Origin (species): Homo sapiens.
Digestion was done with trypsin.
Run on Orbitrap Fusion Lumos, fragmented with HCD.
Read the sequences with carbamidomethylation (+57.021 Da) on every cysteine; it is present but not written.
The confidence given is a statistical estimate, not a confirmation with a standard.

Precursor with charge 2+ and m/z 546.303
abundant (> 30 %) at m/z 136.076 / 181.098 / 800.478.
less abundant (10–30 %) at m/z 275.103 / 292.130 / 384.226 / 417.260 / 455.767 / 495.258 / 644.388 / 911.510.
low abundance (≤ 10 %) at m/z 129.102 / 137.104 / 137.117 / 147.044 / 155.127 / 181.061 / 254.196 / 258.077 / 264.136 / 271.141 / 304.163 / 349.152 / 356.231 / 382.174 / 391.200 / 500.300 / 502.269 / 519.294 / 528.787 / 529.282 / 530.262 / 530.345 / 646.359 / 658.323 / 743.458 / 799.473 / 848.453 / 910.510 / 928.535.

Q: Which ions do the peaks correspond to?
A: 136.076 Imm-Y | 137.117 y1-H2O | 155.127 y1 | 254.196 y2 | 264.136 a2 | 271.141 int GVN | 275.103 b2-NH3 | 292.130 b2 | 349.152 b3 | 384.226 int GVNL | 391.200 int NLY | 417.260 y3 | 530.345 y4 | 644.388 y5 | 658.323 b6-NH3 | 743.458 y6 | 800.478 y7 | 911.510 y8-NH3 | 928.535 y8

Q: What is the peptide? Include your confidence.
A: YQGVNLYVK[Label:13C(6)15N(2)]
Posterior probability: 99%
Alternatives: none in contention